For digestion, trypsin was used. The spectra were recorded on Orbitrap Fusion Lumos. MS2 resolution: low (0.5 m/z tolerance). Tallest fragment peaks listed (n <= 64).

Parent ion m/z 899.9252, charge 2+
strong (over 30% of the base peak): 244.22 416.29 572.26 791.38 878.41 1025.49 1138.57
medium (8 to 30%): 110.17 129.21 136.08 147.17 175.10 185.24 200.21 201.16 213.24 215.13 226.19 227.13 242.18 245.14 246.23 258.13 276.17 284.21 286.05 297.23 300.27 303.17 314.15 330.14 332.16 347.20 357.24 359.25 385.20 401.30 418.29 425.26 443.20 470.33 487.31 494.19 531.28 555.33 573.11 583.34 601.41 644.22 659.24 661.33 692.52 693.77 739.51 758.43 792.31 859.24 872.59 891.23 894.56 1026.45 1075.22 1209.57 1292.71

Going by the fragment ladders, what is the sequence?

With a charge of 2+, the precursor at m/z 899.9252 amounts to 1797.836 Da as a neutral molecule.

From a start of water plus a proton (19.018), the y ions read from the C-terminal end:
y1 175.10: +156.08 = R
y2 303.17: +128.07 = K/Q
y3 416.29: +113.12 = L/I
y4 531.28: +114.99 = D
y6 791.38: +260.10 = possibly E + M, or F + L/I, or L/I + M(+15.99), or P + Y (order not shown)
y7 878.41: +87.03 = S
y8 1025.49: +147.08 = F
y9 1138.57: +113.08 = L/I
y10 1209.57: +71.00 = A
Remaining mass between the last y ion and MH+: 589.27 = residues not identified by this step

Here is the b series, read from the N-terminus and starting from a proton (1.007):
b2 244.22: +243.21 = possibly D + K/Q, or E + N, or G + W, or R + S (order not shown)
b4 443.20: +198.98 = possibly A + K/Q (order not shown)
b6 661.33: +218.13 = possibly A + F, or A + M(+15.99), or M + S (order not shown)

The complement of y 1209.57 lies 147.08 from b 443.20: possibly F, or M(+15.99)

Putting the steps together: (243.21 Da)(198.98 Da)(147.08 Da)ALFS(260.10 Da)DL(K/Q)R. This is not a full sequence. Any L could be I.

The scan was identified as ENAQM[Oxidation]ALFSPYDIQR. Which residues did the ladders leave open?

243.21 = EN (calculated 243.086)
198.98 = AQ (calculated 199.096)
147.08 = M[Oxidation] (calculated 147.035)
260.10 = PY (calculated 260.116)
Its calculated mass is 1797.836 Da, and the precursor gives 1797.836.

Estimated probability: 99%
Ions assigned: 136.08 Imm-Y, 175.10 y1+, 244.22 b2+, 303.17 y2+, 416.29 y3+, 443.20 b4+, 531.28 y4+, 572.26 b5-H2O+, 644.22 b6-NH3+, 661.33 b6+, 791.38 y6+, 792.31 y6+ isotope, 878.41 y7+, 1025.49 y8+, 1026.45 y8+ isotope, 1138.57 y9+, 1209.57 y10+